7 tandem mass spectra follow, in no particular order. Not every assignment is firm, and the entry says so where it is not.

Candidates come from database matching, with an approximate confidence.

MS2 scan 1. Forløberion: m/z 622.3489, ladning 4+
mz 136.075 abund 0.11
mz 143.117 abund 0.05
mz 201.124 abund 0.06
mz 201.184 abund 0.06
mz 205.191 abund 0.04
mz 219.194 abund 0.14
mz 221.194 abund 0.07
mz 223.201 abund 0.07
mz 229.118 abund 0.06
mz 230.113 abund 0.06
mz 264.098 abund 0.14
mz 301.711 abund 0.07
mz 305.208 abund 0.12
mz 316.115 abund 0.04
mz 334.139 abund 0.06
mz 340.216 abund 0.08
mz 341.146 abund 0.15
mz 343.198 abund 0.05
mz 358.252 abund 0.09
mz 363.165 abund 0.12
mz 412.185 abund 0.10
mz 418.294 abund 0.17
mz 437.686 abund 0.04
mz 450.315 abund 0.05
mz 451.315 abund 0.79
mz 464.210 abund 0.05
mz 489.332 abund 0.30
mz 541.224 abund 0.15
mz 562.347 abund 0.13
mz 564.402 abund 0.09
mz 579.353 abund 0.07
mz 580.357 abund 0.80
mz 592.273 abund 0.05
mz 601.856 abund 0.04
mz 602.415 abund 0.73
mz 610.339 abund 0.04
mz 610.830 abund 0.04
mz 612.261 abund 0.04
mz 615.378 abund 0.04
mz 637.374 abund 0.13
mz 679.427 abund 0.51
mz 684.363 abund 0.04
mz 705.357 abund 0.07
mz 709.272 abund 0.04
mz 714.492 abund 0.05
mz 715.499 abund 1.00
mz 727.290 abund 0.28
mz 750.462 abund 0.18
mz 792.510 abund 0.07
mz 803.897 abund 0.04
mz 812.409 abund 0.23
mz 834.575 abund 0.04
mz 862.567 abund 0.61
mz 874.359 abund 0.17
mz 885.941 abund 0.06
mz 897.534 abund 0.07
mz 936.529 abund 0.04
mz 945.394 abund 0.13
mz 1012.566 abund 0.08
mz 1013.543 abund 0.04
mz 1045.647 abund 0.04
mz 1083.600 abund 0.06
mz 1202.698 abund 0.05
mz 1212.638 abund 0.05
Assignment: (itraq8)-IALLFPDQAEADFAVEK(itraq8) with an M+1 precursor
Estimated probability: 99%
Modified residues: an iTRAQ 8-plex tag on the N-terminus and an iTRAQ 8-plex tag on K17 | Monoisotopic mass: 2484.3726 Da | Intensity explained: 70% | From protein: DUF1995 domain-containing protein (PHATR_44212, B5Y5Q7) | Residues: 145-161 | Species: Phaeodactylum tricornutum
Peaks accounted for: 201.124 is int VE-CO; 229.118 is int VE; 316.115 is int EAD; 334.139 is int ADF; 340.216 is y3++; 341.146 is int PDQ; 418.294 is b1+; 451.315 is y1+; 489.332 is b2+; 541.224 is int PDQAE; 562.347 is y2-H2O+; 580.357 is y2+; 602.415 is b3+; 612.261 is int PDQAEA; 679.427 is y3+; 715.499 is b4+; 750.462 is y4+; 803.897 is y12-NH3++; 812.409 is y12++; 834.575 is a5+; 862.567 is b5+; 885.941 is y13++; 897.534 is y5+; 1012.566 is y6+; 1083.600 is y7+; 1202.698 is b8+; 1212.638 is y8+

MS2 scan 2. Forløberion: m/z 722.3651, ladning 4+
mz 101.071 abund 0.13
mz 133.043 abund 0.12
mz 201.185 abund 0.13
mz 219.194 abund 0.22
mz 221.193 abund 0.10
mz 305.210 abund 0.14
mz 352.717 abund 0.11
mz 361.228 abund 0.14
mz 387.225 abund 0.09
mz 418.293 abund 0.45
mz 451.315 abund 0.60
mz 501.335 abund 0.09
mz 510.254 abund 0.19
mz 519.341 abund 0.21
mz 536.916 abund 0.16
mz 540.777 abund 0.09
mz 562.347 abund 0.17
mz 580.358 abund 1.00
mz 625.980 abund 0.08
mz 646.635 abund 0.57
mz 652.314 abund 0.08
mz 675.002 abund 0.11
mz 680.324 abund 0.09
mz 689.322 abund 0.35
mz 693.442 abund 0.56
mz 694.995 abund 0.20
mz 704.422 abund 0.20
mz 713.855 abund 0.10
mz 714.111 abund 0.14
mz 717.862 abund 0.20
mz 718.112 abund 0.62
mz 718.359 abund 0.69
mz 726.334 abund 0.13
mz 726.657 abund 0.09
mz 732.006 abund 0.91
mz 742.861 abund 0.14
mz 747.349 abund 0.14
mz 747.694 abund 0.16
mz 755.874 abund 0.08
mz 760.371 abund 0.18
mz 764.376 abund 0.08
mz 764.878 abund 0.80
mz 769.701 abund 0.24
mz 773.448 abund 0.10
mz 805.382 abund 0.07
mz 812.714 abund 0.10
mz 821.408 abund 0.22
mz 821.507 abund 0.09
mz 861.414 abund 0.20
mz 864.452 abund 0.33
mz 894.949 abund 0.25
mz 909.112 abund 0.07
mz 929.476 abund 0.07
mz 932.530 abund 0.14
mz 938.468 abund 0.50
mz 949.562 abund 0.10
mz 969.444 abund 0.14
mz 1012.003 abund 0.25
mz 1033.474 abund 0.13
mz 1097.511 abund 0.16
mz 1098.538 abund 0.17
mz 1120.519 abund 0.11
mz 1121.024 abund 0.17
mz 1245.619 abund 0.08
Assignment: (itraq8)-LTQGC(cam)FSFLPDLTDQQIEK(itraq8) with a calcium ion in place of two protons (+37.947 Da); the site is not settled
Estimated probability: 90%
From protein: Multifunctional fusion protein (rbcS, Q9TK51) | Residues: 3-21 | Species: Phaeodactylum tricornutum
Peaks accounted for: 101.071 is Q immonium; 133.043 is C(cam) immonium; 305.210 is tag ion; 418.293 is b1+; 451.315 is y1+; 501.335 is b2-H2O+; 519.341 is b2+; 562.347 is y2-H2O+; 580.358 is y2+; 693.442 is y3+; 704.422 is b4+; 717.862 is precursor-H2O++++; 718.112 is precursor-NH3++++; 718.359 is precursor-NH3++++ iso1; 755.874 is y10-H2O++; 764.878 is y10++; 821.408 is y11++; 821.507 is y4+; 864.452 is b5+; 894.949 is y12++; 929.476 is y13-H2O++; 932.530 is y5-NH3+; 938.468 is y13++; 949.562 is y5+; 1012.003 is y14++; 1098.538 is b7+; 1120.519 is y16++; 1121.024 is y16++ iso1; 1245.619 is b8+

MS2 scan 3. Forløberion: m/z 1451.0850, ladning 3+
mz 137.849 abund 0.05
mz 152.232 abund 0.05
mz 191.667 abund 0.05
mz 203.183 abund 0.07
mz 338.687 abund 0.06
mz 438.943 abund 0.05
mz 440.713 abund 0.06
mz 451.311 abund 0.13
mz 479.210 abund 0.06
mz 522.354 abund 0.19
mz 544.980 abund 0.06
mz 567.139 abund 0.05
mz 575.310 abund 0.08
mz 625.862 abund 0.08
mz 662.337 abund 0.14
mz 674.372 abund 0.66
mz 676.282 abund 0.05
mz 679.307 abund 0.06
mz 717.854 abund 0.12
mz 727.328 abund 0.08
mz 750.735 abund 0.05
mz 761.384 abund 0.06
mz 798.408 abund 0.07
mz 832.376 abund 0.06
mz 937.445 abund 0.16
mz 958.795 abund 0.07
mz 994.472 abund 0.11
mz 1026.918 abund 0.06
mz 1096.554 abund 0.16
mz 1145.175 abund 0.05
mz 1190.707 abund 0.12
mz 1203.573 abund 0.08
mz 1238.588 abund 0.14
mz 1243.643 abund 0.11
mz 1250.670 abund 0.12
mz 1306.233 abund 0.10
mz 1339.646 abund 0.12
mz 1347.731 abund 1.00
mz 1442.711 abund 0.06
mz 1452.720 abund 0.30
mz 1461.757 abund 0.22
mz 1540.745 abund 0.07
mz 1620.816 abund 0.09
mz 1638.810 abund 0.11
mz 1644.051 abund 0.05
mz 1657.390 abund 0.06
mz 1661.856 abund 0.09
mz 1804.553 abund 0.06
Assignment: (itraq8)-NQDTSSGPFTLSVDTFEQFGLLSLNPPTSSEQVAK(itraq8) with an M+1 precursor
Estimated probability: 65%
Other possibilities: (itraq8)-NQDTSSGPFTLSVDTFEQFGLLSLN(deam)PPTSSEQVAK(itraq8) [25%]
The extra dalton could be deamidation or an isotope peak.
From protein: Lipoprotein, type 6 (PHATRDRAFT_54971, B7G935) | Residues: 400-434 | Species: Phaeodactylum tricornutum
Peaks accounted for, assuming the first: 451.311 is y1+; 522.354 is y2+; 662.337 is b3+; 674.372 is y10++; 937.445 is b6+; 994.472 is b7+; 1238.588 is b9+; 1250.670 is y9+; 1339.646 is b10+; 1347.731 is y10+; 1452.720 is b11+; 1461.757 is y11+; 1620.816 is b13-H2O+; 1638.810 is b13+

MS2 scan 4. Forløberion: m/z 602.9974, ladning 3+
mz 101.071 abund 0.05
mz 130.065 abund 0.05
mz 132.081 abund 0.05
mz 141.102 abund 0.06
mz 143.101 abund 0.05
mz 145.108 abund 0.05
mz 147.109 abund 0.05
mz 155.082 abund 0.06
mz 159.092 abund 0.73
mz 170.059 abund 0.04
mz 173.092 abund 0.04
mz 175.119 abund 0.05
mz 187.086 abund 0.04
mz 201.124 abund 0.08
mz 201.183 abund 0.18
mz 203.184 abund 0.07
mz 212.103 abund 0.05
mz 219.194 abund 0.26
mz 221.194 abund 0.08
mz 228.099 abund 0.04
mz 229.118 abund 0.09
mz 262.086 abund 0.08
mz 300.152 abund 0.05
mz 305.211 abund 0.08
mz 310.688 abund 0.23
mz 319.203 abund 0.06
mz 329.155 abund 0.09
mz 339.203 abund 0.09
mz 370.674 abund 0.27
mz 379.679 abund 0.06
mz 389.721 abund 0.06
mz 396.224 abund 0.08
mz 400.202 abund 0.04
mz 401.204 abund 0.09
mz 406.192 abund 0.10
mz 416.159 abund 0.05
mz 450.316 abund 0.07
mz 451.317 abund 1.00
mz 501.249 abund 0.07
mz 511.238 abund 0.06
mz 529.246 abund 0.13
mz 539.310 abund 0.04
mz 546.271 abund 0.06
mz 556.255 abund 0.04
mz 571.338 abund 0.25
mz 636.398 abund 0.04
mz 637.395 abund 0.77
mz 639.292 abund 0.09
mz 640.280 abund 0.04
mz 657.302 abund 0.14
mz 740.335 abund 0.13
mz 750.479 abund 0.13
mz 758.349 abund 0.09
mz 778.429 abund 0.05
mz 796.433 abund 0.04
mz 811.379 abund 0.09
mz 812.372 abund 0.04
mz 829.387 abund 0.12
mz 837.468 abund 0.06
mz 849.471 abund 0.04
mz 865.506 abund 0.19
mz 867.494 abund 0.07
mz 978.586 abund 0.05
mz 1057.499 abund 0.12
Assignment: TC(cam)GPLQTALDLWK(itraq8)
Estimated probability: 99%
Modified residues: carbamidomethylation on C2 and an iTRAQ 8-plex tag on K13 | Monoisotopic mass: 1805.9653 Da | Mass error: +2.8 ppm | Intensity explained: 66% | From protein: Ribulose bisphosphate carboxylase large chain (rbcL, Q9TK52) | Residues: 456-468 | Species: Phaeodactylum tricornutum
Peaks accounted for: 101.071 is Q immonium; 155.082 is int GP; 159.092 is W immonium; 173.092 is int TA; 201.124 is int LD-CO; 229.118 is int LD; 262.086 is b2+; 305.211 is tag ion; 310.688 is y2-NH3++; 319.203 is y2++; 339.203 is int PLQ; 396.224 is int GPLQ; 401.204 is int TALD; 416.159 is b4+; 451.317 is y1+; 501.249 is a5+; 511.238 is b5-H2O+; 529.246 is b5+; 637.395 is y2+; 639.292 is b6-H2O+; 640.280 is b6-NH3+; 657.302 is b6+; 740.335 is b7-H2O+; 750.479 is y3+; 758.349 is b7+; 811.379 is b8-H2O+; 829.387 is b8+; 865.506 is y4+; 978.586 is y5+; 1057.499 is b10+

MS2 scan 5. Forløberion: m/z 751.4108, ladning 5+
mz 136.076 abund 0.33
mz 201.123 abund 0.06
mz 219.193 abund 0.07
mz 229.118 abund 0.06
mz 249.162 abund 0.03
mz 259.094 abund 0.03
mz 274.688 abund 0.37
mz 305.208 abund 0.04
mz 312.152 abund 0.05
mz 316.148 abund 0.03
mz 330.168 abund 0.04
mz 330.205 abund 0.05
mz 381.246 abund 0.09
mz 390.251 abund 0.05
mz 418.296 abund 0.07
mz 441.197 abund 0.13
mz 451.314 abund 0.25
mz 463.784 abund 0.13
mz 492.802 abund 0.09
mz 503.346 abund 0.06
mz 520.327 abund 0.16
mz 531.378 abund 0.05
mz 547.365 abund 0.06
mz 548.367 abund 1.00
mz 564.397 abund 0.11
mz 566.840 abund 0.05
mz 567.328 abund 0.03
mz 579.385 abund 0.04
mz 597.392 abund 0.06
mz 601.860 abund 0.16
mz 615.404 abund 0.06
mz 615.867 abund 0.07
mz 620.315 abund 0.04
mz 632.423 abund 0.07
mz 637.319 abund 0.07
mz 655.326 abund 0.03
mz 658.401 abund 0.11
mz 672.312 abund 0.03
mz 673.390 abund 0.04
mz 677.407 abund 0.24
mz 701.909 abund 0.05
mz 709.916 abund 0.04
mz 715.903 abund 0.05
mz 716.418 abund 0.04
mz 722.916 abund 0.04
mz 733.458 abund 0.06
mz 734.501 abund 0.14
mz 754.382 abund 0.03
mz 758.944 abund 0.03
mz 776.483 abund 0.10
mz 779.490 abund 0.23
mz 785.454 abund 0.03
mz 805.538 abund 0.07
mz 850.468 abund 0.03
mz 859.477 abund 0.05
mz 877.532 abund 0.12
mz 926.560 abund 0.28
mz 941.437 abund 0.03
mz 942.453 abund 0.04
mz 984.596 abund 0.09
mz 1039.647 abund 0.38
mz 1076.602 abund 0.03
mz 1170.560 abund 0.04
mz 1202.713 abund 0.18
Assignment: (itraq8)-ILTFFLYLSDVTAGGGTNFPDLDITVEPK(itraq8) with an M+1 precursor
Estimated probability: 70%
Other possibilities: (itraq8)-ILTFFLYLSDVTAGGGTN(deam)FPDLDITVEPK(itraq8) [20%]
The extra dalton could be deamidation or an isotope peak.
From protein: Prolyl 4-hydroxylase alpha subunit (PTTT1_LOCUS35464, A0A8J9SBU9) | Residues: 221-249 | Species: Phaeodactylum tricornutum
Peaks accounted for, assuming the first: 136.076 is Y immonium; 201.123 is int LS; 229.118 is int DL; 274.688 is y2++; 316.148 is int LSD; 330.205 is y3-H2O++; 418.296 is b1+; 441.197 is int PDLD; 451.314 is y1+; 531.378 is b2+; 548.367 is y2+; 632.423 is b3+; 655.326 is int PDLDIT; 677.407 is y3+; 715.903 is y10++; 776.483 is y4+; 779.490 is b4+; 877.532 is y5+; 926.560 is b5+; 1039.647 is b6+; 1202.713 is b7+

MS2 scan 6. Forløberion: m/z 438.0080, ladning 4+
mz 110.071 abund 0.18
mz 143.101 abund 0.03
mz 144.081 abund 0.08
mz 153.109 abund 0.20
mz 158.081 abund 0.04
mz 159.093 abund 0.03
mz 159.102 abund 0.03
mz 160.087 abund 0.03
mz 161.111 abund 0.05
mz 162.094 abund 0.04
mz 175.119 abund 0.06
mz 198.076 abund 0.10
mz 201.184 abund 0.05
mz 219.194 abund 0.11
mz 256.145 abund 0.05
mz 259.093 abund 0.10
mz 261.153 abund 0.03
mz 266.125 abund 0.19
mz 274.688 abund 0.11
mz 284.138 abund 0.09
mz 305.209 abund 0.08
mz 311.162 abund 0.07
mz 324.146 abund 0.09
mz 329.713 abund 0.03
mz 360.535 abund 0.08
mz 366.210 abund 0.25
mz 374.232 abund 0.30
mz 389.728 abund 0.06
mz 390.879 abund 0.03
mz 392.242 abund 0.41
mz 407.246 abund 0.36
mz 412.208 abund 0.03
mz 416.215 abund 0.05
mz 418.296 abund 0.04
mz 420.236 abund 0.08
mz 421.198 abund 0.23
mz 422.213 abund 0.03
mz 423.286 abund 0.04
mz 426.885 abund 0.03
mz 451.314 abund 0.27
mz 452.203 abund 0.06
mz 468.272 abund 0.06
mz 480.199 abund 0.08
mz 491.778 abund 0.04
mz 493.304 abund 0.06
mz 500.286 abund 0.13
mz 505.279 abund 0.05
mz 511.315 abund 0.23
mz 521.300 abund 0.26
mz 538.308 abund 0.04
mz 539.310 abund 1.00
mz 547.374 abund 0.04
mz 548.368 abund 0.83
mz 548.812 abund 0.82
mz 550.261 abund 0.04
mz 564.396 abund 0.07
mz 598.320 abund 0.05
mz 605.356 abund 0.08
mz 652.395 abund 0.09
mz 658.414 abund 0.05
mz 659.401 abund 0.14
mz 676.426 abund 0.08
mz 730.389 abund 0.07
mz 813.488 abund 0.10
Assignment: (itraq8)-SFLPWHQPK(itraq8) with an M+1 precursor
Estimated probability: 99%
Modified residues: an iTRAQ 8-plex tag on the N-terminus and an iTRAQ 8-plex tag on K9 | Monoisotopic mass: 1747.0031 Da | Intensity explained: 72% | From protein: Uncharacterized protein (PHATR_43801, B5Y4C7) | Residues: 27-35 | Species: Phaeodactylum tricornutum
Peaks accounted for: 110.071 is H immonium; 159.093 is W immonium; 256.145 is int PW-CO; 266.125 is int HQ; 274.688 is y2++; 284.138 is int PW; 305.209 is tag ion; 324.146 is int WH; 366.210 is y6+++; 392.242 is b1+; 407.246 is y4++; 421.198 is int PWH; 451.314 is y1+; 452.203 is int WHQ; 500.286 is y5++; 511.315 is a2+; 521.300 is b2-H2O+; 539.310 is b2+; 548.368 is y2+; 548.812 is y6++; 605.356 is y7++; 652.395 is b3+; 658.414 is y3-H2O+; 659.401 is y3-NH3+; 676.426 is y3+; 813.488 is y4+

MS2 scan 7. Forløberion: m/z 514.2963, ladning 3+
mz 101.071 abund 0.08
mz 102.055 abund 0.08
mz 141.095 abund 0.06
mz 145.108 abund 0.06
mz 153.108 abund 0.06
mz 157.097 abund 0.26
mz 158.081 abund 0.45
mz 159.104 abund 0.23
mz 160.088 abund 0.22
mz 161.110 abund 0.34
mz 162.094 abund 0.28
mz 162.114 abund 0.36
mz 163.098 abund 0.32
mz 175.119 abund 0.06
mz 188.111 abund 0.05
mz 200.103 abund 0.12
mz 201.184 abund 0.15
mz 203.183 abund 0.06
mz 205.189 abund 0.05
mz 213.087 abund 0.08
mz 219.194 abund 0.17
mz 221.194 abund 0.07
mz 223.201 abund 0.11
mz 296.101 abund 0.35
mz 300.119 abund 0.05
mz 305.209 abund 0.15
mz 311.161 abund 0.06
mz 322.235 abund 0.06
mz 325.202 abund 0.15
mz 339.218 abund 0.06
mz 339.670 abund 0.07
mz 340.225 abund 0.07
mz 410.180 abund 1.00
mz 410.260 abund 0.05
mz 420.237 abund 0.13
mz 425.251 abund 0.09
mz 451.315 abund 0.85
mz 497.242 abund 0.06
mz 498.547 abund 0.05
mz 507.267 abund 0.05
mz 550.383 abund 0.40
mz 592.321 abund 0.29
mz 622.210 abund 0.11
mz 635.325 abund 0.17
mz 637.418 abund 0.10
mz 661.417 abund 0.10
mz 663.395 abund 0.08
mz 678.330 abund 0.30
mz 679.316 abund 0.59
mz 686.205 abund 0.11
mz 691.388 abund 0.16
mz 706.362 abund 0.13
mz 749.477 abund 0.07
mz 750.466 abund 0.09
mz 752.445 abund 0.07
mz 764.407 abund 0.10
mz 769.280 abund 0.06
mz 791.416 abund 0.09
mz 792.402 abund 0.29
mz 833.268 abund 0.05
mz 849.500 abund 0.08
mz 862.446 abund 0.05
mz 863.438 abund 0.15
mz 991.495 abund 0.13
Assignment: (itraq8)-DSN(deam)GIAQVK(itraq8)
Estimated probability: 85%
Other possibilities: (itraq8)-DSNGIAQ(deam)VK(itraq8) [10%]
Same sequence; the site is what is uncertain.
Modified residues: an iTRAQ 8-plex tag on the N-terminus, deamidation on N3 and an iTRAQ 8-plex tag on K9 | Monoisotopic mass: 1539.8718 Da | Mass error: -3.1 ppm | Intensity explained: 29% | From protein: Small ribosomal subunit protein uS15 N-terminal domain-containing protein (PTTT1_LOCUS1307, A0A8J9SX59) | Residues: 56-64 | Species: Phaeodactylum tricornutum
Peaks accounted for, assuming the first: 101.071 is Q immonium; 305.209 is tag ion; 420.237 is b1+; 451.315 is y1+; 507.267 is b2+; 550.383 is y2+; 661.417 is y3-NH3+; 679.316 is b4+; 749.477 is y4+; 764.407 is a5+; 792.402 is b5+; 863.438 is b6+; 991.495 is b7+

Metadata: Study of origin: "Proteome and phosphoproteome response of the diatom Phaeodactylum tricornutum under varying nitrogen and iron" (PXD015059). The analysed material came from Phaeodactylum tricornutum. Proteins were digested with trypsin. Instrument for these spectra: LTQ Orbitrap Velos.